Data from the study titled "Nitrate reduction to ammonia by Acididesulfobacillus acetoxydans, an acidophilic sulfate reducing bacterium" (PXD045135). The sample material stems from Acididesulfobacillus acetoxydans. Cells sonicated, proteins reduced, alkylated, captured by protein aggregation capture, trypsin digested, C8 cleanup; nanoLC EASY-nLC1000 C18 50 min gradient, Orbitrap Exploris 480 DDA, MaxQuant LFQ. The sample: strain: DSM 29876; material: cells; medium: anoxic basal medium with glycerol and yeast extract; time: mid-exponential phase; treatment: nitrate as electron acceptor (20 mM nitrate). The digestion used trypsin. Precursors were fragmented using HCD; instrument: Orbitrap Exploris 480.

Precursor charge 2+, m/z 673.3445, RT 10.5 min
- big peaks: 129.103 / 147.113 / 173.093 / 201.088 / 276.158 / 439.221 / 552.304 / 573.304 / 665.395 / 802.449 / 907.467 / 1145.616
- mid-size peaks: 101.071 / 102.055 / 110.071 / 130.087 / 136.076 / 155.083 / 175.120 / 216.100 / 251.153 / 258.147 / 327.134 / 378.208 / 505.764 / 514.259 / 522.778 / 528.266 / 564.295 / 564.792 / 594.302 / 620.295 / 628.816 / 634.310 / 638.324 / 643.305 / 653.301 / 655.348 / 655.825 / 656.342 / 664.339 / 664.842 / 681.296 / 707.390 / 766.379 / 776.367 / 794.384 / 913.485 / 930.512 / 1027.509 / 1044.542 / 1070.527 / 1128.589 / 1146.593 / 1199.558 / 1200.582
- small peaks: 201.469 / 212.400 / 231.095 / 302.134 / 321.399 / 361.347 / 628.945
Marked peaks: 147.113 = y1 | 276.158 = y2 | 439.221 = y3 | 552.304 = y4 | 665.395 = y5 | 802.449 = y6 | 930.512 = y7 | 1044.542 = y8 | 522.778 = y8(2+) | 1145.616 = y9 | 573.304 = y9(2+) | 201.088 = b2 | 302.134 = b3 | 681.296 = b6 | 794.384 = b7 | 907.467 = b8 | 1070.527 = b9 | 1199.558 = b10 | 129.103 = y1-H2O | 130.087 = y1-NH3 | 258.147 = y2-H2O | 913.485 = y7-NH3 | 1027.509 = y8-NH3 | 514.259 = y8-NH3(2+) | 1128.589 = y9-NH3 | 564.295 = y9-H2O(2+) | 564.792 = y9-NH3(2+) | 628.816 = y10-H2O(2+) | 776.367 = b7-H2O | 173.093 = a2 | 653.301 = a6 | 664.339 = precursor-H2O(2+) | 216.100 = int(TN) | 251.153 = int(HL) | 101.071 = imm. Q | 102.055 = imm. E | 110.071 = imm. H | 136.076 = imm. Y | 664.842 = precursor-H2O(2+) 13C
Likeliest peptide: AETNQHLLYEK (confidence 0.99)
Elemental formula: C59H92N16O20; Precursor error: +5.2 ppm; Backbone bonds with an ion: 9 of 10; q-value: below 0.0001; Species: Acididesulfobacillus acetoxydans; Measured neutral mass: 1344.674 Da